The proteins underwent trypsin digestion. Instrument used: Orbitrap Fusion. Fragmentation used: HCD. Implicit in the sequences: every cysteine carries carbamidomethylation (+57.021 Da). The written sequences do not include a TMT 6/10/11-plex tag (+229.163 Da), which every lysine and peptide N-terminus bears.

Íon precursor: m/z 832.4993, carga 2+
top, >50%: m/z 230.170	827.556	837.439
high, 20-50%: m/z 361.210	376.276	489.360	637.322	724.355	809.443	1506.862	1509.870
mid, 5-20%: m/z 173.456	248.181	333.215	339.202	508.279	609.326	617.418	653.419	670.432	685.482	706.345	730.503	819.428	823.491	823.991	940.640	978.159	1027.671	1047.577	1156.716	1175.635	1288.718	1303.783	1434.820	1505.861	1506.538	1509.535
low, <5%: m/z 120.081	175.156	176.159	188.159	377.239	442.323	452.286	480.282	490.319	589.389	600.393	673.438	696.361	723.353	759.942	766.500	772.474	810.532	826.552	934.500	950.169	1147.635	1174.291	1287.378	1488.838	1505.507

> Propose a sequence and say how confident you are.
MFESLPLQIK
ID confidence: very high
Lower-ranked matches: -

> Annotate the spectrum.
immonium F at 120.081; intact tag at 230.170; a1 at 333.215; internal PLQ at 339.202; b1 at 361.210; y1 at 376.276; internal LPLQ at 452.286; a2 at 480.282; y2 at 489.360; b2 at 508.279; y3-17 at 600.393; a3 at 609.326; y3 at 617.418; b3 at 637.322; a4 at 696.361; b4-18 at 706.345; b4 at 724.355; y4 at 730.503; a5 at 809.443; y5-17 at 810.532; b5-18 at 819.428; precursor-18(2+) at 823.491; precursor-17(2+) at 823.991; y5 at 827.556; b5 at 837.439; b6 at 934.500; y6 at 940.640; y7 at 1027.671; b7 at 1047.577; a8 at 1147.635; y8 at 1156.716; b8 at 1175.635; b9 at 1288.718; y9 at 1303.783

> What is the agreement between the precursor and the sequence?
Calculation gives m/z 832.4965, hence an error of +3.4 ppm.